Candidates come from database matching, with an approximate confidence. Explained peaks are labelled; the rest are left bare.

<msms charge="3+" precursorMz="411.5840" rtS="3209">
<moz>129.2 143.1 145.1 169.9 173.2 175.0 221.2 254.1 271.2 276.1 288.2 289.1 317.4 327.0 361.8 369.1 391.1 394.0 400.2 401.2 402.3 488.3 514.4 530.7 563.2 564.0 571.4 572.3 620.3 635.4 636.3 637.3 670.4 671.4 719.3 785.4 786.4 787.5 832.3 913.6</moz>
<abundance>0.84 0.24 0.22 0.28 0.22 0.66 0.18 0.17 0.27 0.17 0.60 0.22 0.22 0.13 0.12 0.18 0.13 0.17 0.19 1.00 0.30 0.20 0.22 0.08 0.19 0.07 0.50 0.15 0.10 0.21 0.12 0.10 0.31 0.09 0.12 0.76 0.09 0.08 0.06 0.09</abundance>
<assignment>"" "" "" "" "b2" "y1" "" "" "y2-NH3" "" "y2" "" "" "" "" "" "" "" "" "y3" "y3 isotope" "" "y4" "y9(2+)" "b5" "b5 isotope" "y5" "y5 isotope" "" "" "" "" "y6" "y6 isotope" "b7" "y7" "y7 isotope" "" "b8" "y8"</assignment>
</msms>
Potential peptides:
1. ATFKDVGLLLR, probability 99%
Modified residues: none
Chemical formula: C57H97N15O15
Precursor error: +1.1 ppm
Explained intensity: 57%
Backbone bonds with an ion: 9 of 10
Measured neutral mass: 1231.730 Da

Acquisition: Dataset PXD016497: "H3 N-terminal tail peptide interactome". Sample from Xenopus laevis. The sample: material: egg extract; extract: biotinylated H3.3 N-terminal tail peptide pull-down, streptavidin beads. The peptides result from digestion with trypsin. Acquisition details: instrument Orbitrap Fusion, fragmentation HCD. Fragments were measured at unit resolution, so match them within 0.5 m/z.